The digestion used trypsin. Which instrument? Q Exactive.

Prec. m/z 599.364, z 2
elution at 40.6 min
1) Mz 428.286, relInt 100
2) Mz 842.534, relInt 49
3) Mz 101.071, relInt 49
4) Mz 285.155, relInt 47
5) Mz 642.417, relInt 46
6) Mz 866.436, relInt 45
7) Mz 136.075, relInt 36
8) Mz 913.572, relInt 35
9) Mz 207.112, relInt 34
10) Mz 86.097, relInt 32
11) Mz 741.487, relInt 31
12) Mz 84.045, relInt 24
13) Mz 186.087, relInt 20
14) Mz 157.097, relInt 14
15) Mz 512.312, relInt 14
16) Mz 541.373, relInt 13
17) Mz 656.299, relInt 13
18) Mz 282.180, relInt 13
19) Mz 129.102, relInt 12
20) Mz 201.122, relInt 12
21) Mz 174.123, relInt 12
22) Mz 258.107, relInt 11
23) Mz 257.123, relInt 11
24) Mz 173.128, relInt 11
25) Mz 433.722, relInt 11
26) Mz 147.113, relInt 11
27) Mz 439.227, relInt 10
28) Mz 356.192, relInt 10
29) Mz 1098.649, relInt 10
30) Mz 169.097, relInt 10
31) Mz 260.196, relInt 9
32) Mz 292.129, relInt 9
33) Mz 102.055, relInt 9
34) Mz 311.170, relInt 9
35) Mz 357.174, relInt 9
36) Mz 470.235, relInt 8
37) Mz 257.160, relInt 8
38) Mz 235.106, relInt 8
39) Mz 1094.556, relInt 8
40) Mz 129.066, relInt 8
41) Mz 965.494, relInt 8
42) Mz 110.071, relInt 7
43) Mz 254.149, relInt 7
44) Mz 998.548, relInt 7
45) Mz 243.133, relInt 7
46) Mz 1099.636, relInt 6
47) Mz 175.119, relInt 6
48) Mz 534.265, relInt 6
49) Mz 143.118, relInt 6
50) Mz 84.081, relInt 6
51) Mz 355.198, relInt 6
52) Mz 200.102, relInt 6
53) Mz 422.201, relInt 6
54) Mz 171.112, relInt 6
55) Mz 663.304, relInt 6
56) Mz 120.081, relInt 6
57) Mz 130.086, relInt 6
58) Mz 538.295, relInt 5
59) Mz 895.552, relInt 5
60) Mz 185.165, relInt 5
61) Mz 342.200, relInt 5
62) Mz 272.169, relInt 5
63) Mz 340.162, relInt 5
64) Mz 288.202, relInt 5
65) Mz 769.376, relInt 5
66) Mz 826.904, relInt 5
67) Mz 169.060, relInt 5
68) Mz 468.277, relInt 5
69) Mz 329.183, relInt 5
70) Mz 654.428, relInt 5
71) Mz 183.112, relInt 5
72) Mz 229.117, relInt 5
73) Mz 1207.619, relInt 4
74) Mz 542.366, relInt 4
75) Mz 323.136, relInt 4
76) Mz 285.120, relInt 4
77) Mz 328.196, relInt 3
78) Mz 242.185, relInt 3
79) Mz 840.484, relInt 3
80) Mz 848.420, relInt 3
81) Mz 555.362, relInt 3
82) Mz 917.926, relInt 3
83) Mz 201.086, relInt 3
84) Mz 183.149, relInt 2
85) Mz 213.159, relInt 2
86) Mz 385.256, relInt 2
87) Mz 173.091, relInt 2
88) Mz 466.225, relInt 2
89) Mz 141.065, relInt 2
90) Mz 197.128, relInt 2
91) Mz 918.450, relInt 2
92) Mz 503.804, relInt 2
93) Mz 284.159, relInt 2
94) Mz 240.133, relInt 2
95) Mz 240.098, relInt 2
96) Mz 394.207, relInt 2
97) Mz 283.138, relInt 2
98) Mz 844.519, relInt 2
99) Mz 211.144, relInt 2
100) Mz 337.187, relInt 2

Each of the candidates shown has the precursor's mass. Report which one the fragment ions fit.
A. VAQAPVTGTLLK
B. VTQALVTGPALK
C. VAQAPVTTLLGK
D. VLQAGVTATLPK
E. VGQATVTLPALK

E, peptide VGQATVTLPALK. How many b and y ions match? 4 for A, 6 for B, 3 for C, 3 for D and 12 for E.

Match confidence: very high
Fragment annotation: y1 at 147.113, y2 at 260.196, y4 at 428.286, y5 at 541.373, y6 at 642.417, y7 at 741.487, y8 at 842.534, y9 at 913.572, y11 at 1098.649, b2 at 157.097, b3 at 285.155, b4 at 356.192, y1-NH3 at 130.086, y2-H2O at 242.185, y9-H2O at 895.552, y10-H2O++ at 512.312, b5-H2O at 439.227, b6-H2O at 538.295, a2 at 129.102, a3 at 257.160, a4 at 328.196, int(PA) at 169.097, int(AT) at 173.091, int(TV-CO) at 173.128, int(TV-H2O) at 183.112, int(LP-CO) at 183.149, int(GQ) at 186.087, int(QA) at 200.102, int(TV) at 201.122, int(LP) at 211.144, int(GQA) at 257.123, int(LPA) at 282.180, Imm-Q-NH3 at 84.045, Imm-K-NH3 at 84.081, Imm-L/I at 86.097, Imm-Q at 101.071
Probably co-isolated: AYGAEVIEVPIGEHEGK [z=3] - b2 at 235.106, b3 at 292.129, y4 at 470.235, y6 at 656.299, y8 at 866.436